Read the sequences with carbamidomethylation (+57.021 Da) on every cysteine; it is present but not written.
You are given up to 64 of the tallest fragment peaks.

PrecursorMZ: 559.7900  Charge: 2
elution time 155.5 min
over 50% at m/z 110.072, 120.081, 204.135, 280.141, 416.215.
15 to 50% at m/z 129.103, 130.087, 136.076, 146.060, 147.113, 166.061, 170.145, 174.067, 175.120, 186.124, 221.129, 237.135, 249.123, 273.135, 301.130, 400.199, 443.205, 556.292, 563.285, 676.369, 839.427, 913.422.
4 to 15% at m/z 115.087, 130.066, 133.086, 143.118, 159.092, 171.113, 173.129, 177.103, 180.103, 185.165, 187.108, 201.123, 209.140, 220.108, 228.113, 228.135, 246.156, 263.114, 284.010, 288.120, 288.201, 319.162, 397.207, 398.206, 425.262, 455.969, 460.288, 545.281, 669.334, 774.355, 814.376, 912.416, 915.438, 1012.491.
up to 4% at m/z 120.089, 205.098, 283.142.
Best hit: [Carbamyl]-VHYLFPDGK
Assignment confidence: good
Modifications: carbamylation on the N-terminus; Chemical formula: C53H75N13O14; Calculated mass: 1117.5556 Da; Error: +8.8 ppm; Source protein: Protein DPCD (DPCD, Q9BVM2); Precursor neutral mass: 1117.565 Da
Assignments:
m/z 110.072: imm. H
m/z 115.087: a1+
m/z 120.081: imm. F
m/z 129.103: y1-H2O+
m/z 130.087: y1-NH3+
m/z 136.076: imm. Y
m/z 147.113: y1+
m/z 186.124: y2-H2O+
m/z 187.108: y2-NH3+
m/z 204.135: y2+
m/z 273.135: internal-HY-CO
m/z 280.141: b2+
m/z 301.130: internal-HY
m/z 319.162: y3+
m/z 398.206: y4-H2O+
m/z 416.215: y4+
m/z 443.205: b3+
m/z 556.292: b4+
m/z 563.285: y5+
m/z 676.369: y6+
m/z 839.427: y7+
m/z 915.438: b7+

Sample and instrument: The sample material stems from Homo sapiens. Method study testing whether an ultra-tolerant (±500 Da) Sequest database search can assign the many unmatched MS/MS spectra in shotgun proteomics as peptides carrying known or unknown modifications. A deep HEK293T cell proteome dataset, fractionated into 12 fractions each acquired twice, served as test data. Enzymatic digestion was performed using trypsin. Fragmentation used: HCD.